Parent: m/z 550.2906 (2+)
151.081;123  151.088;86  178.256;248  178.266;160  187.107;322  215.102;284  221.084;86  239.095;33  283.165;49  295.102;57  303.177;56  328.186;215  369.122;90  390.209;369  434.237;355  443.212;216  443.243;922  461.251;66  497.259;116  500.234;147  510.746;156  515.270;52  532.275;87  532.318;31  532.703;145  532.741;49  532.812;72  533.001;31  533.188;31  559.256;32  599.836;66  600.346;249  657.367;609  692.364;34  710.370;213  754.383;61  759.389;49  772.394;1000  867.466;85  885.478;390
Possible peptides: {"DVIDGPISQR": 0.99}
Mods: none | Chemical formula: C46H78N14O17 | Calculated monoisotopic mass: 1098.5669 Da | Precursor error: -0.3 ppm | Explained intensity: 74% | Protein match: Signal-induced proliferation-associated 1-like protein 1 (SIPA1L1, O43166) | Residues: 260-269 | Protein's organism: Homo sapiens | Residues whose order the peaks leave open: D1-V2, P6-I7, Q9-R10
Peak identities:
151.081;123(unknown)  151.088;86(unknown)  178.256;248(unknown)  178.266;160(unknown)  187.107;322(a2)  215.102;284(b2)  221.084;86(unknown)  239.095;33(unknown)  283.165;49(unknown)  295.102;57(unknown)  303.177;56(y2)  328.186;215(b3)  369.122;90(unknown)  390.209;369(y3)  434.237;355(y8-H2O++)  443.212;216(b4)  443.243;922(y8++)  461.251;66(unknown)  497.259;116(unknown)  500.234;147(b5)  510.746;156(unknown)  515.270;52(unknown)  532.275;87(unknown)  532.318;31(unknown)  532.703;145(unknown)  532.741;49(unknown)  532.812;72(unknown)  533.001;31(unknown)  533.188;31(unknown)  559.256;32(unknown)  599.836;66(unknown)  600.346;249(y5)  657.367;609(y6)  692.364;34(b7-H2O)  710.370;213(b7)  754.383;61(y7-H2O)  759.389;49(unknown)  772.394;1000(y7)  867.466;85(y8-H2O)  885.478;390(y8)

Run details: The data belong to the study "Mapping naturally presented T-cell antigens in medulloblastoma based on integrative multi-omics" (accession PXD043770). The sample was prepared from Homo sapiens. Sample conditions: material: brain tumor tissue; clinical group: medulloblastoma; extract: HLA class I immunoprecipitation (W6/32). Protease: none. The fragmentation method was CID, and the measurements were made on Orbitrap Fusion Lumos.